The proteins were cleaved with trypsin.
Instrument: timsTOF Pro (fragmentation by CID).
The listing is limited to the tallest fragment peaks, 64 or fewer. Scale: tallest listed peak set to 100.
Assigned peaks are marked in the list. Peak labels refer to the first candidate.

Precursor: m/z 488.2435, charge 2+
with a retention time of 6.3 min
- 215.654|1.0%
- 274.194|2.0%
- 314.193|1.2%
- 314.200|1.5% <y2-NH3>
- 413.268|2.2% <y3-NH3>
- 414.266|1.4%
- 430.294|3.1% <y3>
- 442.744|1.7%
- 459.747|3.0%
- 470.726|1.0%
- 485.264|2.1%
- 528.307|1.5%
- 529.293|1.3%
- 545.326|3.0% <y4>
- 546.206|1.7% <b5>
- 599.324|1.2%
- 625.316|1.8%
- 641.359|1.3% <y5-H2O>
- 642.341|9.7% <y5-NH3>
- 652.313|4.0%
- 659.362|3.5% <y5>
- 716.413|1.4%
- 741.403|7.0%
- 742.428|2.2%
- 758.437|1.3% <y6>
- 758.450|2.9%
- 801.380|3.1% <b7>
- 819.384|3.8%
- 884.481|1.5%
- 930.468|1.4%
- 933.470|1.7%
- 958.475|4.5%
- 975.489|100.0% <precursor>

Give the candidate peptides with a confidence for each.
GC[Carbamidomethyl]VNDVRR (0.99)

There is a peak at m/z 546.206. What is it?
m/z 546.206 represents b5, namely the first 5 residues (GCVND), charge 1+.

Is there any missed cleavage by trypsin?
Missed cleavages: 1; C-terminal to R7.

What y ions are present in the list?
y3, y4, y5 and y6.